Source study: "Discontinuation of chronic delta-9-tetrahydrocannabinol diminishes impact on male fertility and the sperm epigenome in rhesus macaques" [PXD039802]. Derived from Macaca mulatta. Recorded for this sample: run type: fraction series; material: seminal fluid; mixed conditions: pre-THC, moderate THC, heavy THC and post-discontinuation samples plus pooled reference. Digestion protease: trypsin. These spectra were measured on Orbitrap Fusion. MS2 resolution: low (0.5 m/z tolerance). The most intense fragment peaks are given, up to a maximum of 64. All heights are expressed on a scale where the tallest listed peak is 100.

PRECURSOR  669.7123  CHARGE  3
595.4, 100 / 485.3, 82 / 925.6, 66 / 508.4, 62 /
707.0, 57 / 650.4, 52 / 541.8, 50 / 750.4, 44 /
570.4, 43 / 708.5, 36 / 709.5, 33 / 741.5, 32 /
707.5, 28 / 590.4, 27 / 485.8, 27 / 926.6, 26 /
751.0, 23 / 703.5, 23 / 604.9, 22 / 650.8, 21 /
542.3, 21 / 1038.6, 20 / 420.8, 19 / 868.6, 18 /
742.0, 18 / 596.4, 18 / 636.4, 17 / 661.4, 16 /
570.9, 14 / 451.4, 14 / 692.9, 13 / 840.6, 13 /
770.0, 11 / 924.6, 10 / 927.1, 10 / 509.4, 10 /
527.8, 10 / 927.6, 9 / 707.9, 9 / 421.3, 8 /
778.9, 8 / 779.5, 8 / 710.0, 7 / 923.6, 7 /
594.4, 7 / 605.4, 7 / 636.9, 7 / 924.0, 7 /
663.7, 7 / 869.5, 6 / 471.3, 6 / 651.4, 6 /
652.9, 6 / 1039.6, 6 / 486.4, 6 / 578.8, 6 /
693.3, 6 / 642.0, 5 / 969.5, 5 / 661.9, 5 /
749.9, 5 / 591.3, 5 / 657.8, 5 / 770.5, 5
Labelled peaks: 420.8 (b5^2+); 451.4 (y1); 485.3 (b6^2+); 508.4 (y2); 509.4 (y2 13C); 541.8 (b7^2+); 570.4 (b8^2+); 590.4 (b3); 591.3 (b3 13C); 595.4 (y3); 596.4 (y3 13C); 650.4 (b9^2+); 652.9 (y9^2+); 703.5 (b4); 707.0 (b10^2+); 708.5 (y4); 741.5 (b11-H2O^2+); 750.4 (b11^2+); 770.0 (b12-H2O^2+); 778.9 (b12^2+); 840.6 (b5); 868.6 (y5); 869.5 (y5 13C); 925.6 (y6); 926.6 (y6 13C); 969.5 (b6); 1038.6 (y7); 1039.6 (y7 13C)
Assignment: (tmtpro)-VGEIHEIGC(cam)LSGK(tmtpro)
Estimated probability: 0.99
Modifications: a TMTpro tag on the N-terminus, carbamidomethylation on C9 and a TMTpro tag on K13; Molecular formula: C75[13C]14H149N19[15N]4O26S; Monoisotopic mass: 2006.1116 Da; Bond coverage: 10 of 12; Protein match: Beta-defensin (EGK_02552, A0A8J8XVF9); Species: Macaca mulatta; Observed mass: 2006.115 Da; Order not shown by the fragments: V1-E3